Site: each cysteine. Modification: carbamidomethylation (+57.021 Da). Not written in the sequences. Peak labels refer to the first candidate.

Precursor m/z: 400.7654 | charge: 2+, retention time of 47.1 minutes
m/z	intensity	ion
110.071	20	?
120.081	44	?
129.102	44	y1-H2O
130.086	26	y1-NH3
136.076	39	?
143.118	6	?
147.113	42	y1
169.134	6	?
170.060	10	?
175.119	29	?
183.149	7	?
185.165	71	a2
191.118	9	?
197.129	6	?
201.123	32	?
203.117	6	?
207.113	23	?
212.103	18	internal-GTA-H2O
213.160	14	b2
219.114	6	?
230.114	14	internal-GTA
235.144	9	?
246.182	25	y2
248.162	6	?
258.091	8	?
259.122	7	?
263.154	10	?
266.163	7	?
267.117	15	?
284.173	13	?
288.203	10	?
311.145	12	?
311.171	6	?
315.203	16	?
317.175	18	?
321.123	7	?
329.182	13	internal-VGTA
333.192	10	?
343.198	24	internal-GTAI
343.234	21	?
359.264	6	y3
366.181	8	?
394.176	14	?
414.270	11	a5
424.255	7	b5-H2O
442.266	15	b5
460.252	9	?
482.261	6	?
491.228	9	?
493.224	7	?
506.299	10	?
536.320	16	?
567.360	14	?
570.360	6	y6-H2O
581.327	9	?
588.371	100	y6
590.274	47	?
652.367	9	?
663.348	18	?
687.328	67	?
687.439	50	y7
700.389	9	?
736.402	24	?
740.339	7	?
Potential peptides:
#1 IVGTAIVK [98%]
Modified residues: none
Elemental formula: C37H69N9O10
Theoretical neutral mass: 799.5167 Da
Mass error: -0.6 ppm
Explained intensity: 41%
Bond coverage: 5 of 7
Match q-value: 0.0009
Observed mass: 799.516 Da

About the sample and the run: Proteolysis: trypsin. Instrument for these spectra: Orbitrap Exploris 480.